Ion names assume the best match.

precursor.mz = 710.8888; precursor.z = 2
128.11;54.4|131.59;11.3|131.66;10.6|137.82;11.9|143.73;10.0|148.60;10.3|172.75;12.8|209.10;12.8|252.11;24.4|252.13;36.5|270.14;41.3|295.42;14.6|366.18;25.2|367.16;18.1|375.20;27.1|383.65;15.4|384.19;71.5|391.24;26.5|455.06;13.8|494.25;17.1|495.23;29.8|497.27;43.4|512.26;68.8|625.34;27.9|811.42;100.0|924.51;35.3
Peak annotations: 375.20 y3+ +NNK, 512.26 y4+ +H, 625.34 y5+ +I, 811.42 y6+ +W, 924.51 y7+ +I, 270.14 b2+ +[Acetyl]-LN, 384.19 b3+ +N, 497.27 b4+ +L, 494.25 y4-H2O+, 495.23 y4-NH3+, 252.13 b2-H2O+, 366.18 b3-H2O+, 367.16 b3-NH3+, 128.11 a1+, 252.11 int HN
Best match: [Acetyl]-LNNLIWIHNNK (0.85)
Modifications: acetylation on the N-terminus
Molecular formula: C65H101N19O17
Theoretical neutral mass: 1419.7623 Da
Matched intensity: 81%
Protein: Candidate alpha amylase Glycoside hydrolase family 13 (Fjoh_1948, A5FII4)
Protein positions: 382-392
Organism: Flavobacterium johnsoniae

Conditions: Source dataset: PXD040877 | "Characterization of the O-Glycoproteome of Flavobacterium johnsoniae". Sample organism: Flavobacterium johnsoniae UW101. Digested with trypsin. Source instrument: Orbitrap Fusion Lumos.